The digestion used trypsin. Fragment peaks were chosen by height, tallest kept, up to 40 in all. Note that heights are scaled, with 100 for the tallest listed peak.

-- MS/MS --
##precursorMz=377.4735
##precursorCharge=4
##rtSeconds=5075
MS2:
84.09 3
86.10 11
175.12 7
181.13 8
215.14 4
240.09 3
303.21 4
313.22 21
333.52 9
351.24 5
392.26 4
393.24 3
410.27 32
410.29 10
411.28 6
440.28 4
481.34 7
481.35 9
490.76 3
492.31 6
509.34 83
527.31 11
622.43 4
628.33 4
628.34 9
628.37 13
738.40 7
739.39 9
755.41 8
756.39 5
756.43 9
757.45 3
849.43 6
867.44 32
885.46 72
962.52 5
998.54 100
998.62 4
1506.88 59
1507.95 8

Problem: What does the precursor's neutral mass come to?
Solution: That works out to 1505.865 Da: (m/z − 1.00728) × 4.

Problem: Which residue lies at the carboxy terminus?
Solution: That is arginine (R).

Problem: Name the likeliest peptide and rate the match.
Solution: KIAPVIEQTSHKR
Probability: 0.99
Next best: nothing close

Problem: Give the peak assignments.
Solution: 175.12 y1 | 303.21 y2 | 440.28 y3 | 527.31 y4 | 628.34 y5 | 756.43 y6 | 885.46 y7 | 998.54 y8 | 333.52 y8+++ | 313.22 b3 | 410.27 b4 | 509.34 b5 | 622.43 b6 | 738.40 y6-H2O | 739.39 y6-NH3 | 867.44 y7-H2O | 490.76 y8-H2O++ | 392.26 b4-H2O | 393.24 b4-NH3 | 492.31 b5-NH3 | 481.35 a5 | 1506.88 p

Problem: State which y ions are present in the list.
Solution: y1, y2, y3, y4, y5, y6, y7 and y8.

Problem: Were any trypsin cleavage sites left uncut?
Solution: 2, C-terminal to K1 and K12.